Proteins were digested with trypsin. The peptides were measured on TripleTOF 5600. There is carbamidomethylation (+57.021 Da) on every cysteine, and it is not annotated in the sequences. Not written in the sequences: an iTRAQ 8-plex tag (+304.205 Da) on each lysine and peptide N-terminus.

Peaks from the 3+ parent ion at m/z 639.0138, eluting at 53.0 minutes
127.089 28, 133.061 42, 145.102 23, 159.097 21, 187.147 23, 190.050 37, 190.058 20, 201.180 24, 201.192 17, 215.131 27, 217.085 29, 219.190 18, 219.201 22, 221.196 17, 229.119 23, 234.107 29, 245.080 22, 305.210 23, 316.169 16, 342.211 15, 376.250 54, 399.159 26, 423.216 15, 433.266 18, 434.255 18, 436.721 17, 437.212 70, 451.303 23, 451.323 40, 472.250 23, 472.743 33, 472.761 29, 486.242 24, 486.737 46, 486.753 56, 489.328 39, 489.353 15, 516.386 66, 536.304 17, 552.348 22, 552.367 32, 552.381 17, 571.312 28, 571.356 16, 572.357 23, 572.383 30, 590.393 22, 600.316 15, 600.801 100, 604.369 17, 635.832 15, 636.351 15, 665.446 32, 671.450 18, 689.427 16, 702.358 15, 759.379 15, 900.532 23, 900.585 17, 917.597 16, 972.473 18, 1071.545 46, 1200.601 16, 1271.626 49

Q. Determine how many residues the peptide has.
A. 15 amino acid residues.

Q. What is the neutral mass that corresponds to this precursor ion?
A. 1914.020 Da, the result of (m/z minus 1.00728) times 3.

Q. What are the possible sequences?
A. EHMGNVVEALIALTN (99%)

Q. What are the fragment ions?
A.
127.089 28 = ?, 133.061 42 = y1, 145.102 23 = ?, 159.097 21 = ?, 187.147 23 = ?, 190.050 37 = ?, 190.058 20 = ?, 201.180 24 = ?, 201.192 17 = ?, 215.131 27 = ?, 217.085 29 = y2-NH3, 219.190 18 = ?, 219.201 22 = ?, 221.196 17 = ?, 229.119 23 = ?, 234.107 29 = y2, 245.080 22 = ?, 305.210 23 = cleaved tag, 316.169 16 = ?, 342.211 15 = ?, 376.250 54 = ?, 399.159 26 = ?, 423.216 15 = ?, 433.266 18 = ?, 434.255 18 = b1, 436.721 17 = ?, 437.212 70 = b5++, 451.303 23 = ?, 451.323 40 = ?, 472.250 23 = ?, 472.743 33 = ?, 472.761 29 = ?, 486.242 24 = ?, 486.737 46 = ?, 486.753 56 = b6++, 489.328 39 = ?, 489.353 15 = ?, 516.386 66 = ?, 536.304 17 = ?, 552.348 22 = ?, 552.367 32 = ?, 552.381 17 = ?, 571.312 28 = b2, 571.356 16 = ?, 572.357 23 = ?, 572.383 30 = ?, 590.393 22 = ?, 600.316 15 = ?, 600.801 100 = b8++, 604.369 17 = ?, 635.832 15 = ?, 636.351 15 = ?, 665.446 32 = ?, 671.450 18 = ?, 689.427 16 = ?, 702.358 15 = b3, 759.379 15 = b4, 900.532 23 = ?, 900.585 17 = ?, 917.597 16 = ?, 972.473 18 = b6, 1071.545 46 = b7, 1200.601 16 = b8, 1271.626 49 = b9

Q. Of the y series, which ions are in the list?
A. y1 and y2.

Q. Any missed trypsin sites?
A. Count: 0.